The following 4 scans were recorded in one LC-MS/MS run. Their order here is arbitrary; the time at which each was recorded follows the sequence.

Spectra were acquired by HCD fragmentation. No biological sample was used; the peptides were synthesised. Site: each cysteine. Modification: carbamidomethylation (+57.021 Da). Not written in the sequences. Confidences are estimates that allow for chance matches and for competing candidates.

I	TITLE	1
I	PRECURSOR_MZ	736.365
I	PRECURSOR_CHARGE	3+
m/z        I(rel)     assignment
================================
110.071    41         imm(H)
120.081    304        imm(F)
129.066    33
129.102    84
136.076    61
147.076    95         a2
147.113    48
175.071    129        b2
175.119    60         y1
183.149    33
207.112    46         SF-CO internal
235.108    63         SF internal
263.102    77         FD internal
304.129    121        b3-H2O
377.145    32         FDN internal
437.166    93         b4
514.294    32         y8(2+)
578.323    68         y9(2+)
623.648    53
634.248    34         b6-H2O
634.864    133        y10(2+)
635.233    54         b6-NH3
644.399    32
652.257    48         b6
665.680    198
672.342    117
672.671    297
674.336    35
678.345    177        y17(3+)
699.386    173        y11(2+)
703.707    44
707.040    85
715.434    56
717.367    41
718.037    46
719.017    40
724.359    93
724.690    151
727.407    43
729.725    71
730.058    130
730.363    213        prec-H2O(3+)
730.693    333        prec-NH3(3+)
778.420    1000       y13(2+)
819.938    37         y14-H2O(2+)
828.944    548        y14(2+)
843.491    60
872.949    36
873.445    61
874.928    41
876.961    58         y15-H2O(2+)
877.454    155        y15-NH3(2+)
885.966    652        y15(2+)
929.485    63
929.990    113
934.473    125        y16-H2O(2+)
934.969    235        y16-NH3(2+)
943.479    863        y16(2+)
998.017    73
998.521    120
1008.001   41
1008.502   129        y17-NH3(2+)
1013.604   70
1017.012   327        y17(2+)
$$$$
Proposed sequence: SSFDNTSAEIQFLRGHLER
Probability correct: 0.99
Other contenders: none found
RT (min): 43.0

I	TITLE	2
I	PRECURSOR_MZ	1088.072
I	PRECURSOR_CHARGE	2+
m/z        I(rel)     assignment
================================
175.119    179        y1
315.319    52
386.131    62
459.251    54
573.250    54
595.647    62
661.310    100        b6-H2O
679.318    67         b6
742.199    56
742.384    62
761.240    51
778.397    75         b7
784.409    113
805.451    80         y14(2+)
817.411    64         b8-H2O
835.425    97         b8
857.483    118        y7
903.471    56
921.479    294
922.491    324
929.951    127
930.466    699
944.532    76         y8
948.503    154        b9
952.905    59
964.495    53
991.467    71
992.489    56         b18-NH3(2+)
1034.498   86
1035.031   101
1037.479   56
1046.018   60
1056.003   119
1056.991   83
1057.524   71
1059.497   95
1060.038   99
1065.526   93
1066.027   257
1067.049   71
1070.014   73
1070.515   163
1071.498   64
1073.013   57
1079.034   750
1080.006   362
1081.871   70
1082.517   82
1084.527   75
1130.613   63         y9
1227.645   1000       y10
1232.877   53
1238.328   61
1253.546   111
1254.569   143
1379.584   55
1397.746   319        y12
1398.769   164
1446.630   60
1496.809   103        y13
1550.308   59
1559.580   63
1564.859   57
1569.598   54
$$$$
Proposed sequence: TFSTELVGLPWSPEKINTR
Probability correct: 0.99
Other contenders: none found
RT (min): 48.9

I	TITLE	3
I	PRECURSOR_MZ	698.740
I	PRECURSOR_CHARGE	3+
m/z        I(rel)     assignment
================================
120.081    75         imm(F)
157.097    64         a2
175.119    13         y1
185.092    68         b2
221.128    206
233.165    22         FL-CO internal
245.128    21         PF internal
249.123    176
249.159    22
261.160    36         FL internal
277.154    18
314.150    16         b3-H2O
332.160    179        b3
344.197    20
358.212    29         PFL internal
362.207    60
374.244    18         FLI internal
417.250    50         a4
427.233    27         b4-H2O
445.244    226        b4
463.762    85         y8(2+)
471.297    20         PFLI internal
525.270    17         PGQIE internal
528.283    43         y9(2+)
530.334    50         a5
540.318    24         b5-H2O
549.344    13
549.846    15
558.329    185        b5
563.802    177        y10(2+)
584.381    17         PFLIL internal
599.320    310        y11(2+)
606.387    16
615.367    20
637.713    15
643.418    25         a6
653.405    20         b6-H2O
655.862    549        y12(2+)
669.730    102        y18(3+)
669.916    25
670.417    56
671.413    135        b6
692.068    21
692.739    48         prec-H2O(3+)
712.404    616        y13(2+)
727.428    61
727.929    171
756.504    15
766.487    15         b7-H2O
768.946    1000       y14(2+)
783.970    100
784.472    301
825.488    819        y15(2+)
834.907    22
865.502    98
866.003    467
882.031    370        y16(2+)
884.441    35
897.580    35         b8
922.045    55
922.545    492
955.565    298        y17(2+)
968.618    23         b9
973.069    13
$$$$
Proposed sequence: SPFLILLIAAEPGQIEARR
Probability correct: 0.99
Other contenders: none found
RT (min): 59.5

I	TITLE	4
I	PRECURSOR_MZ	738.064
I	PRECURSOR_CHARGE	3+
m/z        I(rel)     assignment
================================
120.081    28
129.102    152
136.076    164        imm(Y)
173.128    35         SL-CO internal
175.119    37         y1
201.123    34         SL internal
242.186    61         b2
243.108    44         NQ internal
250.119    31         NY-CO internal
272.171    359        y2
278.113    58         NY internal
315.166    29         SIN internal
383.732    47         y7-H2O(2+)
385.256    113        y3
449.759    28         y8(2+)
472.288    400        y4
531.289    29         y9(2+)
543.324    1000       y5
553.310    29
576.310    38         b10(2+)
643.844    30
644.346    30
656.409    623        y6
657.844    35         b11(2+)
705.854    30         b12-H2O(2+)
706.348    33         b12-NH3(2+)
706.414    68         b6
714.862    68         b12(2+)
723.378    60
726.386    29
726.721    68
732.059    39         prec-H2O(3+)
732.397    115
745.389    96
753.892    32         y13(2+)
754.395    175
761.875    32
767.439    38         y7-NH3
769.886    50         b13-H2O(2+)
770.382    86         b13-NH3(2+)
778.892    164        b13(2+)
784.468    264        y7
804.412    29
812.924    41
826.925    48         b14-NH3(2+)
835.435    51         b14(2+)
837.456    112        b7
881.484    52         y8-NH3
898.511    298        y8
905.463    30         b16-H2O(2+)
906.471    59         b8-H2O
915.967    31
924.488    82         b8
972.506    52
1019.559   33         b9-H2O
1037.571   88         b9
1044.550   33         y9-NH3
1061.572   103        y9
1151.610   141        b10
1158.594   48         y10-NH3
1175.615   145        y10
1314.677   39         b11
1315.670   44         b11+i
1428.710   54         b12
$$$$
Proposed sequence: LKSLTYMSINYNQLASIPR
Probability correct: 0.95
Other contenders: none found
RT (min): 45.5